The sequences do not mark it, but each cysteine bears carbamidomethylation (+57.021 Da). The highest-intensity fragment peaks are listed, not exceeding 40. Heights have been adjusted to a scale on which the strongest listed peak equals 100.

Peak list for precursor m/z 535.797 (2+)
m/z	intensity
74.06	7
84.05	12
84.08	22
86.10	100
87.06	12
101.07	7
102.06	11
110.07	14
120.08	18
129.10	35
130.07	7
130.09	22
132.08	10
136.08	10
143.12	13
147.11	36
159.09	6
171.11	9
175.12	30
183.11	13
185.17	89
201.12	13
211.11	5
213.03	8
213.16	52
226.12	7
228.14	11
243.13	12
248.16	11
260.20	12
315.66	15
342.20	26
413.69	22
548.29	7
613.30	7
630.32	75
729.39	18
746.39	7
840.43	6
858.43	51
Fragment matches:
  74.06 imm. T
  84.05 imm. E-H2O
  86.10 imm. L/I
  101.07 imm. Q
  102.06 imm. E
  175.12 y1
  185.17 a2
  213.16 b2
  226.12 internal PQ
  243.13 internal LE
  315.66 y5(2+)
  342.20 b3
  613.30 y5-NH3
  630.32 y5
  729.39 y6
  858.43 y7
First choice: VLEVPQTER [uncertain, 50%]; or VIEVPQTER [uncertain, 50%]
I/L variants: identical fragment masses.
Measured neutral mass: 1069.579 Da

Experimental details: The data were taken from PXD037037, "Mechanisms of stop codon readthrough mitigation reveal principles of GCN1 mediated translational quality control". Species in the dataset: Caenorhabditis elegans and Homo sapiens. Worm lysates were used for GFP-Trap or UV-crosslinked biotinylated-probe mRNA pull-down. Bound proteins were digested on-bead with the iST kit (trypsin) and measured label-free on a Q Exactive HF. Protease for the digest: trypsin. MS2 spectra: HCD, acquired on Q Exactive HF.